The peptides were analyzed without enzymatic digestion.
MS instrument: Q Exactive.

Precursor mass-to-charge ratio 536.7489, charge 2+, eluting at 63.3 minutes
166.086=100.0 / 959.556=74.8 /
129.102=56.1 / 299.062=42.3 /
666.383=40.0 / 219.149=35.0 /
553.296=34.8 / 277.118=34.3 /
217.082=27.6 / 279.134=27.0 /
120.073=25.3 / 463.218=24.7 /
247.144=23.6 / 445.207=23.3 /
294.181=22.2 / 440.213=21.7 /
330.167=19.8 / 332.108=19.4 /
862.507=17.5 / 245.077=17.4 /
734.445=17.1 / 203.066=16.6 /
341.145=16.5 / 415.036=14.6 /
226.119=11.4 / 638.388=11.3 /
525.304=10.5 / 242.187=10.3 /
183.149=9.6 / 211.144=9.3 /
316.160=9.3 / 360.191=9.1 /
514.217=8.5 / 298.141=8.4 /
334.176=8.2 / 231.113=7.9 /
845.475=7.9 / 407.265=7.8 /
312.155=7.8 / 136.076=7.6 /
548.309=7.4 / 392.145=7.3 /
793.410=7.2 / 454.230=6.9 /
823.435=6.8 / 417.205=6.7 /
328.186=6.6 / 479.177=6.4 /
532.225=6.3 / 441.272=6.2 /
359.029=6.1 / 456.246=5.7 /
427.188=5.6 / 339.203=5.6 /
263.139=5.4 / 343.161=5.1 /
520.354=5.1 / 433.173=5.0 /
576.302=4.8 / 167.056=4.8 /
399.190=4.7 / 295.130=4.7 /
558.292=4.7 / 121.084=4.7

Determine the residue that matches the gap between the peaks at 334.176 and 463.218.
Peak-to-peak difference 129.042; matches glutamate (E), residue mass 129.043.

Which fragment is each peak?
166.086 → y1
295.130 → y2
247.144 → b2
334.176 → b3
463.218 → b4
576.302 → b5
277.118 → y2-H2O
392.145 → y3-H2O
479.177 → y4-H2O
445.207 → b4-H2O
558.292 → b5-H2O
219.149 → a2
548.309 → a5
312.155 → SEI-H2O internal
330.167 → SEI internal
332.108 → SDE internal

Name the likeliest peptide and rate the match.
{"FVSEISDEF": "99%"}
Looks chimeric with: LPQDVILKF, 2+, precursor 536.83. Ions: b2 211.144, y2 294.181, b3 339.203, y3 407.265, b4 454.230, b5 553.296, b6 666.383, y6 734.445, y7 862.507, y8 959.556